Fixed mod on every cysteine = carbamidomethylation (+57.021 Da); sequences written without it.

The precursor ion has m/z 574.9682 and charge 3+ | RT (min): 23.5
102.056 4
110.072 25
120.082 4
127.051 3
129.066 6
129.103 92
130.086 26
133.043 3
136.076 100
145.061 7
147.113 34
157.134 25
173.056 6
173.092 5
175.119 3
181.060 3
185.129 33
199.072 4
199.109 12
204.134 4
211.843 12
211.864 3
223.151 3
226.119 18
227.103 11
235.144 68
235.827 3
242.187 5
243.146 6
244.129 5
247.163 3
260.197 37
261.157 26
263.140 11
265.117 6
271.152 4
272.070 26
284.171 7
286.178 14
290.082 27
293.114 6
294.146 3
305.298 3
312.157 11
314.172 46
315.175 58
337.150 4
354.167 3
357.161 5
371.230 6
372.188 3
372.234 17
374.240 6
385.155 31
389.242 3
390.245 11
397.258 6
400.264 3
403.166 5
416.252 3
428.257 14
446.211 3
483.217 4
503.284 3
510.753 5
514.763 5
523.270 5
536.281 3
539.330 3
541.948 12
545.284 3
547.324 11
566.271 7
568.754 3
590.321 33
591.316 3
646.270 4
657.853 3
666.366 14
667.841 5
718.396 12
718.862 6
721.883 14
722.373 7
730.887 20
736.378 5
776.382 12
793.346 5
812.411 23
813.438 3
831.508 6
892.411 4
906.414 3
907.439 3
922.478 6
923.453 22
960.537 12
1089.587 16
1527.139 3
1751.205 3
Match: VYENKEELKSEINK 0.99
Elemental formula: C75H123N19O27
Mass error: -0.5 ppm
Bonds covered: 11 of 13
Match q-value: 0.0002
Source protein: Conjugative transposon protein Tn1549-like, CTn5-Orf2 (CD630_18460, Q187F5)
Position in protein: 3-16
Residues whose order the peaks leave open: N4-K5, L8-K9
Peak identities: 102.06 immonium E, 129.10 y1-H2O, 130.09 y1-NH3, 136.08 immonium Y, 147.11 y1, 235.14 a2, 243.15 y2-H2O, 244.13 y2-NH3, 261.16 y2, 263.14 b2, 371.23 int(ELK), 372.19 int(ENK), 374.24 y3, 416.25 y7++, 503.28 y4, 536.28 y9-H2O++, 541.95 y13+++, 545.28 y9++, 590.32 y5, 657.85 y11-NH3++, 666.37 y11++, 721.88 y12-H2O++, 722.37 y12-NH3++, 730.89 y12++, 812.41 y13++, 831.51 y7, 892.41 b7, 960.54 y8, 1089.59 y9

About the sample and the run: Sample origin: Clostridioides difficile 630. Experimental condition: strain: 630; material: spores; extract: total spore proteins, urea 8 M. The protein sample was treated with trypsin for digestion. Instrument and fragmentation method: Q Exactive HF, HCD.